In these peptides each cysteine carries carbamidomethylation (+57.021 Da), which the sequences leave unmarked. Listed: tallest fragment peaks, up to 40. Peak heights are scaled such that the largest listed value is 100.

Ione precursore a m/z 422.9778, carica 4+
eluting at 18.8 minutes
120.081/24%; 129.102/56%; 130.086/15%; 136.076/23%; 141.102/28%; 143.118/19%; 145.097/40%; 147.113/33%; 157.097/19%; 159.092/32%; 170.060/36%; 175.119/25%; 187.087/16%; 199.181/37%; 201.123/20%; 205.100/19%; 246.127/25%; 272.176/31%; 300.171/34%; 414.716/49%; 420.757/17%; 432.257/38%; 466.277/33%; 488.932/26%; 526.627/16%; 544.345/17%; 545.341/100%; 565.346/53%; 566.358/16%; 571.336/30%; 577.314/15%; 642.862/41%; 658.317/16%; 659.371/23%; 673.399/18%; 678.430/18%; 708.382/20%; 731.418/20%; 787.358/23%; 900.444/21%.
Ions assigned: [(147.113, "y1"), (577.314, "y5"), (642.862, "y11²⁺"), (708.382, "y12²⁺"), (129.102, "y1-H2O"), (130.086, "y1-NH3"), (145.097, "a2")]
Top candidate: TATMDLTKHLESTLK
Confidence in the match: fairly confident, 90%
Runners-up: none close
Formula: C72H125N19O25S | Monoisotopic mass: 1687.8815 Da | Mass error: +0.4 ppm | Matched intensity: 19% | Cleavages seen: 4 of 14 | Protein: Serine/threonine-protein kinase 31 (Stk31, Q99MW1) | Organism: Mus musculus | Neutral mass: 1687.882 Da | Residues the ladder does not order: T1-T3, D5-L10, E11-L14

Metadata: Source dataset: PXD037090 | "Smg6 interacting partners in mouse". The sample under study is from Mus musculus. The study asks how the NMD endonuclease SMG6 acts in male germ cells and whether it links to the chromatoid body and the piRNA pathway. Testis lysates from adult mice were immunoprecipitated with anti-SMG6, anti-SMG7 or rabbit IgG control, and the bound proteins were identified by mass spectrometry. Recorded for this sample: material: chromatoid body from testis; genotype: Smg6 germ-cell conditional knockout (Ngn3-Cre); extract: DDX4 immunoprecipitation (chromatoid body isolation). The protein sample was treated with trypsin for digestion. MS2 spectra: HCD, acquired on LTQ Orbitrap Elite.